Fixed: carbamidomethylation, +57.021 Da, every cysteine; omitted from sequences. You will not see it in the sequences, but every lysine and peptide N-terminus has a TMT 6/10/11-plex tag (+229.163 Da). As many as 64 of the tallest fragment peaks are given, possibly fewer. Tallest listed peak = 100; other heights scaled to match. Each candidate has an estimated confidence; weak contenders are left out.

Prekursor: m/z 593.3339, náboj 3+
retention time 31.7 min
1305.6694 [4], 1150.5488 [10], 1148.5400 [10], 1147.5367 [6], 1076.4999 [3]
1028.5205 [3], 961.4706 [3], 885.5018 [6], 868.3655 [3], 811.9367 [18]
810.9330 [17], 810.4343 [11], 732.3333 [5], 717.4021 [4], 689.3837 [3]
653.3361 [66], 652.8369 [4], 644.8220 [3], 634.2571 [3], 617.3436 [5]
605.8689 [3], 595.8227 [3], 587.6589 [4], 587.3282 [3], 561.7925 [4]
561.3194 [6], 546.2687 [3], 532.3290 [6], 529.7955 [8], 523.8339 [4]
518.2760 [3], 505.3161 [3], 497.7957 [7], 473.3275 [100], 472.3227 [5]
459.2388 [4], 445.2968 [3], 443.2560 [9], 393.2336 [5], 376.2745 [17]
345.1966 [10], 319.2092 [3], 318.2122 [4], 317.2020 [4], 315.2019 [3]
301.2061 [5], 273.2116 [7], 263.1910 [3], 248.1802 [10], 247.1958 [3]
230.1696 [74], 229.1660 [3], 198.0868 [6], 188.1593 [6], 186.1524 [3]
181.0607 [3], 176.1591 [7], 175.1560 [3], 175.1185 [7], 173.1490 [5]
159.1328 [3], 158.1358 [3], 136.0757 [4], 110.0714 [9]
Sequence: DNSGEKTDPK
Certainty: 0.99
Monoisotopic mass: 1776.9826 Da
Precursor error: -1.5 ppm
Share of listed intensity explained: 54%
Bond coverage: 7 of 9
Protein: Histone deacetylase 2 (Hdac2, P70288)
Position in protein: 469-478
Neutral mass: 1776.980 Da
Residues whose order the peaks leave open: G4-E5, K6-T7
Peak identities: 376.27: y1, 473.33: y2, 523.83: y5 2+, 717.40: y9 2+, 345.20: b1, 459.24: b2, 546.27: b3, 732.33: b5, 595.82: b7 2+, 1305.67: b8, 653.34: b8 2+, 644.82: b8-NH3 2+, 317.20: a1, 518.28: a3, 587.33: precursor-H2O 3+, 587.66: precursor-NH3 3+, 230.17: tag ion

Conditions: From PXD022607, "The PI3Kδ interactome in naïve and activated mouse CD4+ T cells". The sample originates from Mus musculus. Conditions of this sample: material: CD4+ T cell blasts; extract: streptavidin affinity purification; mixed: p110δ-AviTag vs control pull-down, unstimulated vs TCR-stimulated. Proteins were digested with trypsin. Fragmentation was carried out by HCD, with Q Exactive Plus as the instrument.